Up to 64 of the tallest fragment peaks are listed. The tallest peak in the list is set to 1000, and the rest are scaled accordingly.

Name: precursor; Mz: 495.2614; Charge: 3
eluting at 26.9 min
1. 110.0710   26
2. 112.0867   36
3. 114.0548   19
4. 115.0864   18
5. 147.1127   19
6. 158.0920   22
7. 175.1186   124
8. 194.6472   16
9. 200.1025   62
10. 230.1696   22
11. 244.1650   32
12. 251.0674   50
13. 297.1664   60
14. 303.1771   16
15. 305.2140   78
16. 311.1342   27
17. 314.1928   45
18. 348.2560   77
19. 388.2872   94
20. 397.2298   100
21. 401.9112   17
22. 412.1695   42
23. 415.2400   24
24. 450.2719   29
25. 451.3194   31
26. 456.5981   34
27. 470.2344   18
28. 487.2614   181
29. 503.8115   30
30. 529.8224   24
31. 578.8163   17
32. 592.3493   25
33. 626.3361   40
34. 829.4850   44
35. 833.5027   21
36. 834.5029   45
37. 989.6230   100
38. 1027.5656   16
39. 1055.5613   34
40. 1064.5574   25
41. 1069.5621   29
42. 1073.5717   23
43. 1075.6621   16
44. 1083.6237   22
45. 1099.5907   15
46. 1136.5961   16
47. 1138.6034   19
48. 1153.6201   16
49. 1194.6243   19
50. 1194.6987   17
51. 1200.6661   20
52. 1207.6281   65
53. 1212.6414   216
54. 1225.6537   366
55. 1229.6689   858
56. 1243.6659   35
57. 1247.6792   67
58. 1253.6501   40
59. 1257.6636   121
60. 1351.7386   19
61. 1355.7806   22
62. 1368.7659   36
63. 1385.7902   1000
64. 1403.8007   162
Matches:
1) [+42.0106]-AS[+79.9663]QK[+304.2071]RPSQR (0.90)
Protein's organism: Rattus norvegicus | Precursor neutral mass: 1482.762 Da | Order taken from the database: K4-R5, P6-S7
Peaks accounted for:
immonium R-17 112.0867
b1 114.0548
y1-17 158.0920
y1 175.1186
y2 303.1771
whole tag 305.2140
b3-98 311.1342
y7(3+) 401.9112
b5-98(2+) 450.2719
y4-17 470.2344
y4 487.2614
y6-17(2+) 529.8224
y5-17 626.3361
y6 1075.6621
b7-98 1083.6237

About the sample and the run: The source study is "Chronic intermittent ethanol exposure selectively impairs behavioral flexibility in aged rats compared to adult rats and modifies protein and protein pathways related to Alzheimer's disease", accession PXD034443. The sample was taken from Rattus norvegicus. Digest: trypsin. Spectra from Q Exactive HF.